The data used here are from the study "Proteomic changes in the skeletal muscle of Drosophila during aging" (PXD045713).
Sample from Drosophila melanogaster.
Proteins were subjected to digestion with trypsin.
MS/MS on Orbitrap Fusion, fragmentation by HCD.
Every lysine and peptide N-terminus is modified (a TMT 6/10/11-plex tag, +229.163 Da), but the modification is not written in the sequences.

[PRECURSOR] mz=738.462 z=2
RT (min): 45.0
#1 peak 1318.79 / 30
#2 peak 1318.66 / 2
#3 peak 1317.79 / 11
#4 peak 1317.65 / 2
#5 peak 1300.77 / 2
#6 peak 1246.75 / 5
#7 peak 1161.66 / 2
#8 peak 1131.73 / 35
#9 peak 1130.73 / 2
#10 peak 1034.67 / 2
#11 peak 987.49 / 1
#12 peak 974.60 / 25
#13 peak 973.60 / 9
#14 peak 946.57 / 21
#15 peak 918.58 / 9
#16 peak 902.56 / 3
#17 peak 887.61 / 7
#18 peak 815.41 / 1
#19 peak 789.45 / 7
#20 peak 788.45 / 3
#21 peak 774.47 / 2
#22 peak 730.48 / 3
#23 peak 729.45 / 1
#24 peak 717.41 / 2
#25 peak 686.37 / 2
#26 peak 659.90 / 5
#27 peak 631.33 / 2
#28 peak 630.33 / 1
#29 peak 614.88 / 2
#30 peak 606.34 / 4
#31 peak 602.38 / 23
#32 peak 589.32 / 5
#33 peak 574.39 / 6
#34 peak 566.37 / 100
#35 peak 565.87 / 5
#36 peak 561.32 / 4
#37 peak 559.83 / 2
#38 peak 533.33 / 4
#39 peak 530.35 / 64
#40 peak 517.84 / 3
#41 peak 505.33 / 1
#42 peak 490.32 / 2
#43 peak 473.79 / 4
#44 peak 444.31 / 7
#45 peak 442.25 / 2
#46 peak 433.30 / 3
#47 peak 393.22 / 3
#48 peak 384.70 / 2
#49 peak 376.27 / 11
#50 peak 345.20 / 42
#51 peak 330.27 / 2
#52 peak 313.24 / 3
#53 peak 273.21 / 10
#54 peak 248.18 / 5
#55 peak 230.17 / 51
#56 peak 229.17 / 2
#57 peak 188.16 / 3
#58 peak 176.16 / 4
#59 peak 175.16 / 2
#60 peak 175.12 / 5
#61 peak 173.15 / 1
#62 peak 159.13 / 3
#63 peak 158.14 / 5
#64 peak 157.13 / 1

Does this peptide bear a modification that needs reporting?
Modifications to report: none.

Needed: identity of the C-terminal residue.
Lysine, K.

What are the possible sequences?
DPFKPGK - 0.99

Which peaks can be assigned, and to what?
y6^2 566.37
y3 530.35
intact tag 230.17
b1 345.20
y6 1131.73
internal PFK 602.38
b4 946.57
y1 376.27
a4 918.58
y4 887.61
y4^2 444.31
b3 589.32
b4^2 473.79
a3 561.32
y5^2 517.84
y2 433.30
y5 1034.67
b2 442.25
precursor-H2O^2 729.45
internal FK 505.33

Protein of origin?
Glutamine synthetase 1, mitochondrial (Gs1, P20477), residues 123 to 129.

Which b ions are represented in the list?
b1, b2, b3 and b4.